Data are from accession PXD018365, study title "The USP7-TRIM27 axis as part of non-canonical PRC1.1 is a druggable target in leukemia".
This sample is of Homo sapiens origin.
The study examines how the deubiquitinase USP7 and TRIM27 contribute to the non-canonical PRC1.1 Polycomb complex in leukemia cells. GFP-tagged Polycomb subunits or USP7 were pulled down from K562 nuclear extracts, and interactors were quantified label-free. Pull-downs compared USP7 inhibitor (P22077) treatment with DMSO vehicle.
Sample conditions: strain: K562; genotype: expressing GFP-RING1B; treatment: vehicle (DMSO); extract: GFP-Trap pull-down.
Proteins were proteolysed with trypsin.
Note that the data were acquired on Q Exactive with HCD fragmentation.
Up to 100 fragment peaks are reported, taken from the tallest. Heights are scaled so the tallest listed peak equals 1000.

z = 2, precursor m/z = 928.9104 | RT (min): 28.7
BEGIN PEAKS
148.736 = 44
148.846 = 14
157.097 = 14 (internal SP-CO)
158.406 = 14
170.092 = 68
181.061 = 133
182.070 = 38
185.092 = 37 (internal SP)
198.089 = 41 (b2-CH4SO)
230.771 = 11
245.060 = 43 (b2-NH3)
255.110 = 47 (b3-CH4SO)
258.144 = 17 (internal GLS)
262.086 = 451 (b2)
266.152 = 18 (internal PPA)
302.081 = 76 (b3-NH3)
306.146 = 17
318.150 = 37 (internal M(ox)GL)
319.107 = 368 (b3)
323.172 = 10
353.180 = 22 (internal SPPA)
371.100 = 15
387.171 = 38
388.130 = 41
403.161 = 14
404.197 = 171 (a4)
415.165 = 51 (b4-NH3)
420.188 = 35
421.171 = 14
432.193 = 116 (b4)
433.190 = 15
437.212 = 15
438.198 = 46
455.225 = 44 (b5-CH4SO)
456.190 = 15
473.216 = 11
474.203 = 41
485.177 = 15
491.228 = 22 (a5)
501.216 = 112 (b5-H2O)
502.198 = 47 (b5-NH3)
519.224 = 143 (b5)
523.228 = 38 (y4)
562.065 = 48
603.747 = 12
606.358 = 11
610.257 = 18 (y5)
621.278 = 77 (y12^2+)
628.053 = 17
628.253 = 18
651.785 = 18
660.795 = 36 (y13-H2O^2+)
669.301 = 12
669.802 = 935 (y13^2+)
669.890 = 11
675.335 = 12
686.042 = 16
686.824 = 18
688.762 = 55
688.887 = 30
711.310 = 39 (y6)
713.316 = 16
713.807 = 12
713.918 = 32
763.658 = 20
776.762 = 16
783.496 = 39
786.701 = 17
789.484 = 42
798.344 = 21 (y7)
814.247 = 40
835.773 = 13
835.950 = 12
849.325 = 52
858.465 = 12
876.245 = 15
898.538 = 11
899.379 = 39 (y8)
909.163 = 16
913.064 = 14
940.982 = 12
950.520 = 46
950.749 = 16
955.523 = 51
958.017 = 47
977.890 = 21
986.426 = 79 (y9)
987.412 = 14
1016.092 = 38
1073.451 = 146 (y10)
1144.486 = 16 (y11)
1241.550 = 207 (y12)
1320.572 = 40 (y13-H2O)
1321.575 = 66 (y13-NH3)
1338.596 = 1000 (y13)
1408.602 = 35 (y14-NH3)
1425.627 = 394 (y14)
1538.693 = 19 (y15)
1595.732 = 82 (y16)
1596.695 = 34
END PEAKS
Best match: NM(ox)GLSPPASSTSTSSTC(cam)R, confident
Elemental formula: C71H121N23O31S2 | Precursor error: +1.2 ppm | Matched intensity: 76% | Bond coverage: 13 of 17 | Taxon: Homo sapiens | Residues the ladder does not order: N1-M2, S15-R18